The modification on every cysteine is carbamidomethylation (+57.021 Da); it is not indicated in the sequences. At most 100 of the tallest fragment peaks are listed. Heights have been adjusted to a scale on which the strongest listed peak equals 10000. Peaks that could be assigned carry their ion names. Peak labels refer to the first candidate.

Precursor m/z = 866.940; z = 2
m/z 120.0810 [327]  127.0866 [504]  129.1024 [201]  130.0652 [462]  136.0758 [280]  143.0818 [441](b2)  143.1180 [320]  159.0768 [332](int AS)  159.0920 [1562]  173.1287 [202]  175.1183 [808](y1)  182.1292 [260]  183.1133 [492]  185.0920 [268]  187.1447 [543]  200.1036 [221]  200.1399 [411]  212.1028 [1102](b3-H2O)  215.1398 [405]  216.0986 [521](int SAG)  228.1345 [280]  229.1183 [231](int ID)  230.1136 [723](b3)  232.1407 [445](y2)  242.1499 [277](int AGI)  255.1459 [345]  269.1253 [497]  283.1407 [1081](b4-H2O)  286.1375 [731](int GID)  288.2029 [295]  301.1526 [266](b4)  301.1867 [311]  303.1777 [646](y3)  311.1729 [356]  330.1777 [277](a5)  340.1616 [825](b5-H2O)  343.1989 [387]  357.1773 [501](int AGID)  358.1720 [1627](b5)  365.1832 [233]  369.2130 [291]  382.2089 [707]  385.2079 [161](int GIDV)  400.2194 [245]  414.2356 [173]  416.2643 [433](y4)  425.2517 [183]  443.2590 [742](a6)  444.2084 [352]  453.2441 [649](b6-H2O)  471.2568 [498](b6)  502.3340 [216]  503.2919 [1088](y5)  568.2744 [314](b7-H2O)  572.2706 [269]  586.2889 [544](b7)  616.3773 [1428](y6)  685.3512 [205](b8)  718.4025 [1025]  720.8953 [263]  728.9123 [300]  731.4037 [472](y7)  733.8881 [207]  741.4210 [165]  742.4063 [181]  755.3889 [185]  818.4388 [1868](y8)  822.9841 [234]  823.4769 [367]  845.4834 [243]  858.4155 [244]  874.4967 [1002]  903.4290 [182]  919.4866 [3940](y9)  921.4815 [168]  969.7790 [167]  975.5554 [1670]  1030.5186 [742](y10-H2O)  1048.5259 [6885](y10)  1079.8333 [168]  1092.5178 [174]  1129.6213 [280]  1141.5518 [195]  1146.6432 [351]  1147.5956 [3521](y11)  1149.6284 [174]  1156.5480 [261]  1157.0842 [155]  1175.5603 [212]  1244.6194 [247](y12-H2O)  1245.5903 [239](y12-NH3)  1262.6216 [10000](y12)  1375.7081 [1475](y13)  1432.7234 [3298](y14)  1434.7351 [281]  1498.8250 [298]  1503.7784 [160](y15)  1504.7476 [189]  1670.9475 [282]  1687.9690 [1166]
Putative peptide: AASAGIDVETSDISLAGR, probability 99%
Mods: none | Chemical formula: C71H121N21O29 | Monoisotopic mass: 1731.8639 Da | Intensity explained: 69% | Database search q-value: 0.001 | Cleavage: one end was not made by the enzyme | Residues the ladder does not order: none

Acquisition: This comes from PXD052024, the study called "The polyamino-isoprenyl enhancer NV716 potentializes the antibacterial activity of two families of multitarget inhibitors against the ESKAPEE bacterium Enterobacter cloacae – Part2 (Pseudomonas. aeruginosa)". Sample species: Pseudomonas aeruginosa BWHPSA046. Experimental condition: strain: PAO1; material: total cell lysate; extract: streptavidin enrichment of desthiobiotin-clicked proteins. The protease used was trypsin. Instrument of acquisition: Q Exactive Plus. These are deconvoluted peaks, so an ion of higher charge, the precursor included, can appear at its 1+ m/z.